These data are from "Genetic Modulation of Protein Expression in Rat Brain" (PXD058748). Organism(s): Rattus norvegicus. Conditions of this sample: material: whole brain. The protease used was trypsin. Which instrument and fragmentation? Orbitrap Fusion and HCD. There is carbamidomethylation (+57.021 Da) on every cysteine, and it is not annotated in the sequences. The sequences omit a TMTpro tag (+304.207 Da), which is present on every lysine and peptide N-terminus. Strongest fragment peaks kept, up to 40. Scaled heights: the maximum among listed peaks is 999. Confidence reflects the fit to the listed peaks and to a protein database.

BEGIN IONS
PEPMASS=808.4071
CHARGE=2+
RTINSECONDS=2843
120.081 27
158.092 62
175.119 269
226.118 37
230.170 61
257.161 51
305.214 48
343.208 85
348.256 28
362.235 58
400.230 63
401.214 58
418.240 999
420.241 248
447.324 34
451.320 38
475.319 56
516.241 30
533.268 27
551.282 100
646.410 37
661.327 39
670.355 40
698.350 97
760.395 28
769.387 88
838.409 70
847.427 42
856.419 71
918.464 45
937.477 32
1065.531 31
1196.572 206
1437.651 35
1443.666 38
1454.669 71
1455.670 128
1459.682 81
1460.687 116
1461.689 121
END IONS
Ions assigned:
mz,ion
175.119,y1 +R
418.240,y4 +GSV
533.268,y5 +D
661.327,y7 +GA
760.395,y8 +V
847.427,y9 +S
918.464,y10 +A
1065.531,y11 +F
1196.572,y12 +M
420.241,b1 +D
551.282,b2 +M
698.350,b3 +F
769.387,b4 +A
856.419,b5 +S
158.092,y1-NH3
257.161,y2-NH3
343.208,y3-H2O
400.230,y4-H2O
401.214,y4-NH3
516.241,y5-NH3
838.409,b5-H2O
937.477,b6-H2O
670.355,a3
120.081,F immonium
305.214,intact tag
ID: DMFASVGADGSVR
How sure: 99%
Lower-ranked matches: -
Share of listed intensity explained: 75%
Backbone bonds with an ion: 9 of 12
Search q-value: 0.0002
Source protein: DDB1- and CUL4-associated factor 7 (Dcaf7, A6HJZ8)
Precursor neutral mass: 1614.800 Da
Order not fixed by the main ion series: G7-A8, G10-V12